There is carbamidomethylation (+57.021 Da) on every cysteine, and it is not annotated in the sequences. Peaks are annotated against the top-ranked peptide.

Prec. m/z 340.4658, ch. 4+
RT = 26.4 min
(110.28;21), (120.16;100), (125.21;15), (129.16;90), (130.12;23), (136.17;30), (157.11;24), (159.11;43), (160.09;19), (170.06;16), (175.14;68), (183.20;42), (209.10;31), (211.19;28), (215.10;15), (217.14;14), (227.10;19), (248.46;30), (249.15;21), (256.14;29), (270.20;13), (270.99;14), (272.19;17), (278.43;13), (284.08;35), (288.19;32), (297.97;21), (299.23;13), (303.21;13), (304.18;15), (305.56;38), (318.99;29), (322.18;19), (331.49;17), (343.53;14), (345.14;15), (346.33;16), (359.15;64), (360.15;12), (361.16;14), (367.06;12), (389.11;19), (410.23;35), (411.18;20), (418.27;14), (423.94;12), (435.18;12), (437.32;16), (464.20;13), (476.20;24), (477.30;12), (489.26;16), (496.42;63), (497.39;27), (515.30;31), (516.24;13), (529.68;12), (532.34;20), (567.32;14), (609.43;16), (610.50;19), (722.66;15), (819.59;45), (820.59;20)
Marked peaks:
175.14 → y1 +R
288.19 → y2 +I
359.15 → y3 +A
496.42 → y4 +H
609.43 → y5 +I
305.56 → y5^2
819.59 → y7 +PL
410.23 → y7^2
567.32 → y9^2 +WK
157.11 → y1-H2O
270.20 → y2-H2O
159.11 → W immonium
360.15 → y3 M+1
497.39 → y4 M+1
820.59 → y7 M+1
Top candidate: KPWKPLIHAIR (secure)
Modified residues: none | Molecular formula: C66H107N19O12 | Monoisotopic mass: 1357.8347 Da | Bonds covered: 7 of 10 | Protein: Adenosyl-hopene transferase HpnH (hpnH, A0A1S1P3Y7) | Protein's organism: Methylorubrum extorquens | Residues whose order the peaks leave open: K1-P2, W3-K4, P5-L6

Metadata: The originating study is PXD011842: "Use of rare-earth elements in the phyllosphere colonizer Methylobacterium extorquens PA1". The material is from Methylorubrum extorquens PA1. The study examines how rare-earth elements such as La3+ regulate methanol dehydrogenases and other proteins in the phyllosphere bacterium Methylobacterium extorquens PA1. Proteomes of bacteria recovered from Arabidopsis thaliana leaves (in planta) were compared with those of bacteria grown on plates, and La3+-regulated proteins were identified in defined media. The sample: strain: PA1; material: bacterial cells. The protease here was trypsin. Precursors were fragmented using HCD; instrument: Orbitrap Fusion. Fragment m/z values are accurate only to about 0.5.